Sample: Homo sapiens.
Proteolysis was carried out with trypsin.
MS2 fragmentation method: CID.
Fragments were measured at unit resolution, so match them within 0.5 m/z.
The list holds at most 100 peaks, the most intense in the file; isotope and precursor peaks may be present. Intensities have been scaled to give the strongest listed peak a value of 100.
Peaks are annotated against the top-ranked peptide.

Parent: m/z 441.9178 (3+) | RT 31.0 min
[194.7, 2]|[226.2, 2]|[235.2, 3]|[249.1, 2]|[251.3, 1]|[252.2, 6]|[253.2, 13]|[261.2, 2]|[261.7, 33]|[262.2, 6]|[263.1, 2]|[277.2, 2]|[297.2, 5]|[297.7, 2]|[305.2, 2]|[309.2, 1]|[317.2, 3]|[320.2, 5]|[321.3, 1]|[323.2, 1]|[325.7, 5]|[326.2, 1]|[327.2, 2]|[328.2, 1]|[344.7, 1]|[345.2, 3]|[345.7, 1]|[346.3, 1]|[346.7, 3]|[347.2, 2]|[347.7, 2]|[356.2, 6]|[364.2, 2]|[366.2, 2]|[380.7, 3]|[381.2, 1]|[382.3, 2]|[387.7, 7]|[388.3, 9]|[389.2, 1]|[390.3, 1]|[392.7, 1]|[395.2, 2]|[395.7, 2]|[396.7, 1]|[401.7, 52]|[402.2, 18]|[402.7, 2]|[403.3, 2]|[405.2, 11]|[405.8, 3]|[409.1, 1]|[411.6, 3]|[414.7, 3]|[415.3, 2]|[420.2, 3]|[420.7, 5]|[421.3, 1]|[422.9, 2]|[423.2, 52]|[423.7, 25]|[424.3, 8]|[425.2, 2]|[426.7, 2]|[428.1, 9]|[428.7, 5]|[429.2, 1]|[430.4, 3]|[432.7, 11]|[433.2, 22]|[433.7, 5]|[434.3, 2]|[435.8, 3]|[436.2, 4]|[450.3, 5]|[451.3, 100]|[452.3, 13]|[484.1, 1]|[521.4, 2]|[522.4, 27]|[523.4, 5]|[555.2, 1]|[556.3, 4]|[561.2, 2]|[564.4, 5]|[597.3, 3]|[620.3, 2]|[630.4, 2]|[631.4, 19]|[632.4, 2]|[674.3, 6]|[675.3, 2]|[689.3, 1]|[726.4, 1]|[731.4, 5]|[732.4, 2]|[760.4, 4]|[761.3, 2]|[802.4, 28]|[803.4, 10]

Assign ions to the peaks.
451.3 y1, 522.4 y2, 261.7 y2^2, 382.3 y5^2, 674.3 b5, 731.4 b6, 802.4 b7, 401.7 b7^2, 433.2 y1-18, 452.3 y1 M+1, 523.4 y2 M+1, 675.3 b5 M+1, 732.4 b6 M+1, 803.4 b7 M+1

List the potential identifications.
  M(ox)HLYLGAAK(tmtpro) - fairly confident

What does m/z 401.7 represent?
What appears at m/z 401.7 is b7^2, namely the first 7 residues (MHLYLGA), charge 2+.

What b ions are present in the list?
b5, b6 and b7.

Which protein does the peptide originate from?
Acetyl-CoA carboxylase 1 (ACACA, Q13085), residues 1401 to 1409 (other genes whose proteins hold it: 1).

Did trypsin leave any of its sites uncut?
No missed sites.